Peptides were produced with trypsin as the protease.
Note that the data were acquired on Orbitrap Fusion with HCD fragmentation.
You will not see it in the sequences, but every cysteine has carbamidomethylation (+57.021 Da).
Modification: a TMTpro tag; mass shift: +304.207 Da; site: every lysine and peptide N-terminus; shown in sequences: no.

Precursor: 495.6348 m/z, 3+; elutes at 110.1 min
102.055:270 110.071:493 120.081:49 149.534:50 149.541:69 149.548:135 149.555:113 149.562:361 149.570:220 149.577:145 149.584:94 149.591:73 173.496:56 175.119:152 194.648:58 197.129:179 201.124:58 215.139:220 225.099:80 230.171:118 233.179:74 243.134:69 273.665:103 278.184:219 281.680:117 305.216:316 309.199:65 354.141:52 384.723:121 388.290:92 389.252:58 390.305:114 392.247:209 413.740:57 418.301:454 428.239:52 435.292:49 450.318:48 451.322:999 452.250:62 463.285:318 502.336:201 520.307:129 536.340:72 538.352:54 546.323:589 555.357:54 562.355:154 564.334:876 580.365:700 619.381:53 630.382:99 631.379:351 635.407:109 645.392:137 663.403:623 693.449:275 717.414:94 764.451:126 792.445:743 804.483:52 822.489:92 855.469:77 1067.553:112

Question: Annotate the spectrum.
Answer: 102.055: imm E; 201.124: internal TV; 215.139: internal EL-CO; 243.134: internal EL; 281.680: y_2-H2O++; 305.216: cleaved tag; 392.247: b_1; 435.292: a_2; 451.322: y_1; 463.285: b_2; 536.340: a_3; 546.323: b_3-H2O; 562.355: y_2-H2O; 564.334: b_3; 580.365: y_2; 635.407: a_4; 645.392: b_4-H2O; 663.403: b_4; 693.449: y_3; 764.451: a_5; 792.445: b_5; 804.483: y_4-H2O; 822.489: y_4

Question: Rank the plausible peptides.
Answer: {"SATVELEK": "confident, 99%"}
Probably mixed in: IPDSHEITLR (3+, m/z 495.62): 175.119: y_1; 389.252: y_3; 502.336: y_4; 630.382: b_3; 631.379: y_5; 717.414: b_4; 855.469: y_7; 1067.553: y_9